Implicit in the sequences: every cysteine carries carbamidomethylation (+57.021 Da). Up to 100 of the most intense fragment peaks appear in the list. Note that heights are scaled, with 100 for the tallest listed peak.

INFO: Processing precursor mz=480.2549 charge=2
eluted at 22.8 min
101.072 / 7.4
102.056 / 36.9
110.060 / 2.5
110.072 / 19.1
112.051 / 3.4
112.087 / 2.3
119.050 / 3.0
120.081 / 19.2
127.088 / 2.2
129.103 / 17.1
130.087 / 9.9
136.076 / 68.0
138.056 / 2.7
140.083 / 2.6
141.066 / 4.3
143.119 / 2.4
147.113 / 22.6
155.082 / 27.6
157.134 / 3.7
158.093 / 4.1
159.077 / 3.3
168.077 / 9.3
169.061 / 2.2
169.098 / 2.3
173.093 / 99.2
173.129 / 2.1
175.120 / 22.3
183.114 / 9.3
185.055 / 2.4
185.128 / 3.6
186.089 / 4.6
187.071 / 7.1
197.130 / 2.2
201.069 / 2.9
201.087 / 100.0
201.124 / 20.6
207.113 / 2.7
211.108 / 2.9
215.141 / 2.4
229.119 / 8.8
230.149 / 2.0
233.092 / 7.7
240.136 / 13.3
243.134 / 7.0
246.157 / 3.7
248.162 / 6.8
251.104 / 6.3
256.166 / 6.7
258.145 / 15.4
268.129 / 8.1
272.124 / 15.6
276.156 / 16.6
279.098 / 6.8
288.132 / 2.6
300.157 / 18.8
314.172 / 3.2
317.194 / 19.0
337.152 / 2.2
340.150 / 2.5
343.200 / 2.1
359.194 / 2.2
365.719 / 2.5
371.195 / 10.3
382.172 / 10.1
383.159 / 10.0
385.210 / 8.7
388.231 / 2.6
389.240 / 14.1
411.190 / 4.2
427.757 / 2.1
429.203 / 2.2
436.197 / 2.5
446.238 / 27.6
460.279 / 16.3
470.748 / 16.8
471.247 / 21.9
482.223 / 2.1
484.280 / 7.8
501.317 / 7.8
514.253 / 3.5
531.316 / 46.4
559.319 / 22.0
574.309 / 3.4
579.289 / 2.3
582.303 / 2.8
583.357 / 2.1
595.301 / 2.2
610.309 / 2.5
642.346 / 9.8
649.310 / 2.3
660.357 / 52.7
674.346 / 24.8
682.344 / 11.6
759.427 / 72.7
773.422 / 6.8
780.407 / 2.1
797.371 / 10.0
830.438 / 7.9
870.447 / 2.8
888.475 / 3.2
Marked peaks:
ion	m/z
imm E	102.056
y1-18	129.103
y1-17	130.087
y1	147.113
internal AL-28	157.134
a2	173.093
internal AL	185.128
b2	201.087
internal EV-28	201.124
internal EV-18	211.108
internal LE-28	215.141
internal EV	229.119
internal LE	243.134
internal AAL	256.166
y2-18	258.145
internal EAA	272.124
y2	276.156
b3	300.157
internal ALE	314.172
internal VEAA	371.195
internal EAAL	385.210
y3	389.240
b4-18	411.190
b4	429.203
y4	460.279
p-18^2+	471.247
b5-18	482.223
y5	531.316
y6-18	642.346
y6	660.357
y7	759.427
y8-18	870.447
y8	888.475
Peptide call: AEVEAALEK [high, 99%]
Mods: none; Chemical formula: C41H70N10O16; Monoisotopic mass: 958.4971 Da; Error: -2.0 ppm; Bonds covered: 8 of 8; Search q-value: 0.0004; From protein: Plectin (PLEC, Q15149); Organism: Homo sapiens; Order not fixed by the main ion series: none

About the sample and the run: The sample was prepared from Homo sapiens. The protein sample was treated with trypsin for digestion. Spectra were acquired by HCD fragmentation; the instrument was Q Exactive.